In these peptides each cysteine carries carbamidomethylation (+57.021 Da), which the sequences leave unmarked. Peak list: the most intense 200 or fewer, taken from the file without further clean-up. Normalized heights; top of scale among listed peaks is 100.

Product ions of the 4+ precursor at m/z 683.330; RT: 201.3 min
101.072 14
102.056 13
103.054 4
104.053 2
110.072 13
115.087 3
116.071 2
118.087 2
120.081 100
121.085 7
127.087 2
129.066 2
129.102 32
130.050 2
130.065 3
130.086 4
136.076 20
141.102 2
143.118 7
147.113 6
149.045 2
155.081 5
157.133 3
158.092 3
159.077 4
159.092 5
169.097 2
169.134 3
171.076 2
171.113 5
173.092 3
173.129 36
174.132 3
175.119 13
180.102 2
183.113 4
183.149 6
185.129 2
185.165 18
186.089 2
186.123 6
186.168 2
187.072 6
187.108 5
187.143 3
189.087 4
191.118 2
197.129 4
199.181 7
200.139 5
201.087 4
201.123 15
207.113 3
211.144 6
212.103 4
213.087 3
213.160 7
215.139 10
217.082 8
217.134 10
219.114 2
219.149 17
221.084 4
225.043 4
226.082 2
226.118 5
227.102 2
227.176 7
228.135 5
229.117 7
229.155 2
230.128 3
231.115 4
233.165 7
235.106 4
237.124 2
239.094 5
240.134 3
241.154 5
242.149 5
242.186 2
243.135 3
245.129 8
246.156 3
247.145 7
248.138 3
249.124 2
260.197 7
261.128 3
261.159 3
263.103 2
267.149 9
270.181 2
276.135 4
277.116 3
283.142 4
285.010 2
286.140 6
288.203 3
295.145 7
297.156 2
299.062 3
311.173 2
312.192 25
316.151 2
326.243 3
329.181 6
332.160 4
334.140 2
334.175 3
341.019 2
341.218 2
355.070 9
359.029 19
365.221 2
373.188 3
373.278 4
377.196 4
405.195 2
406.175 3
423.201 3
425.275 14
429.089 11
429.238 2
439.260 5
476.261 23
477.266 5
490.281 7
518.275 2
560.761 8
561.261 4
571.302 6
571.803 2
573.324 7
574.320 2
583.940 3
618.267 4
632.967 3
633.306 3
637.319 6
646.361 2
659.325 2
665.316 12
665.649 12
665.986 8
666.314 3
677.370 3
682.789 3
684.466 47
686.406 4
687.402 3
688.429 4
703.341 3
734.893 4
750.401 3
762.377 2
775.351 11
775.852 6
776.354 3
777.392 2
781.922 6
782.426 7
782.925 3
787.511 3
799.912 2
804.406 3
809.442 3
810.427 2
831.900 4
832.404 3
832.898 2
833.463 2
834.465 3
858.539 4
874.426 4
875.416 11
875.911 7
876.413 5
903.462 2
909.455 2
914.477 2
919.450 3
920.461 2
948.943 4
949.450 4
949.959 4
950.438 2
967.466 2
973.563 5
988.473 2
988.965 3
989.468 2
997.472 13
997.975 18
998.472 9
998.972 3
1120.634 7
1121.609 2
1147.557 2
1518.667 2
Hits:
1) SLQFFLPFSLGKEDGSGDRGDGPFR picked at isotope +1 80%
2) SLQ(+0.98)FFLPFSLGKEDGSGDRGDGPFR 10%
A deamidated peptide is hard to tell from a heavier isotope of the unmodified one.
Protein match: X-ray repair cross-complementing protein 5 (XRCC5, P13010); Measured neutral mass: 2729.291 Da (M+1 peak)
Ions assigned, assuming the first:
imm(Q) 101.072
imm(E) 102.056
imm(F) 120.081
imm(F) iso1 121.085
y1-NH3+ 158.092
a2+ 173.129
a2+ iso1 174.132
y1+ 175.119
b2-H2O+ 183.113
b2+ 201.123
b3-H2O+ 311.173
b3+ 329.181
internal-PFS 332.160
internal-QFF 423.201
y4+ 476.261
y4+ iso1 477.266
y11++ 560.761
y11++ iso1 561.261
y17+++ 583.940
y12++ 618.267
y18+++ 632.967
y18+++ iso1 633.306
y19+++ 665.316
y19+++ iso1 665.649
y19+++ iso2 665.986
y19+++ iso3 666.314
y15++ 775.351
y15++ iso1 775.852
y15++ iso2 776.354
y7+ 804.406
y16++ 831.900
y16++ iso1 832.404
b7+ 833.463
b7+ iso1 834.465
y17++ 875.416
y17++ iso1 875.911
y17++ iso2 876.413
y18++ 948.943
y18++ iso1 949.450
y18++ iso2 949.959
y19-H2O++ 988.473
y19-NH3++ 988.965
y19-NH3++ iso1 989.468
y19++ 997.472
y19++ iso1 997.975
y19++ iso2 998.472
y19++ iso3 998.972

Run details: The origin of the sample is Homo sapiens. Sample conditions: material: peripheral blood mononuclear cells; treatment: inflammatory stimulation plus dexamethasone; extract: cytoplasmic proteins. Note that fragmentation was by HCD.